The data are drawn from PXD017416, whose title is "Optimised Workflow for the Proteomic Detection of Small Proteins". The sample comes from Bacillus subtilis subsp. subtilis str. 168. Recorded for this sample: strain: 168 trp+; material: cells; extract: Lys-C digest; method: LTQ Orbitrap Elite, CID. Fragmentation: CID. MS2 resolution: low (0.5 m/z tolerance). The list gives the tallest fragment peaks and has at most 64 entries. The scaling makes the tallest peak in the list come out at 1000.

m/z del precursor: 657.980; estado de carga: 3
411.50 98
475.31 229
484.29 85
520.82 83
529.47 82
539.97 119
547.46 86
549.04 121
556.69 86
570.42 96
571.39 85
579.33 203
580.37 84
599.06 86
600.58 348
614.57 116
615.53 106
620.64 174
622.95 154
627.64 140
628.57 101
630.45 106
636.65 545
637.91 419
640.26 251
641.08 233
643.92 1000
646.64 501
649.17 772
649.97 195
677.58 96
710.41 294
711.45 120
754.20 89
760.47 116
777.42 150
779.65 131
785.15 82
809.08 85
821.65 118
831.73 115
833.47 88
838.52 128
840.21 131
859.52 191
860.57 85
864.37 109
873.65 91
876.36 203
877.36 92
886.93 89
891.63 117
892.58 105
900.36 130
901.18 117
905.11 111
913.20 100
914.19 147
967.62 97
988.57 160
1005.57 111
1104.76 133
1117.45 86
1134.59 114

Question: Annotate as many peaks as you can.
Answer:
y_4: 579.33
y_5 +M: 710.41
y_6 +Q: 838.52
y_7(2+) +E: 484.29
y_8(2+) +E: 549.04
y_10(2+) +TV: 649.17
y_14(3+): 600.58
b_6: 777.42
b_7 +V: 876.36
b_8 +E: 1005.57
b_9 +E: 1134.59
b_13(2+): 840.21
y_4 isotope: 580.37
y_5 isotope: 711.45
b_7 isotope: 877.36

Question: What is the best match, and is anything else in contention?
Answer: [+43.0058]-EFERATVEEQMERFK (0.85)

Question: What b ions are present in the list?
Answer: b6, b7, b8, b9 and b13.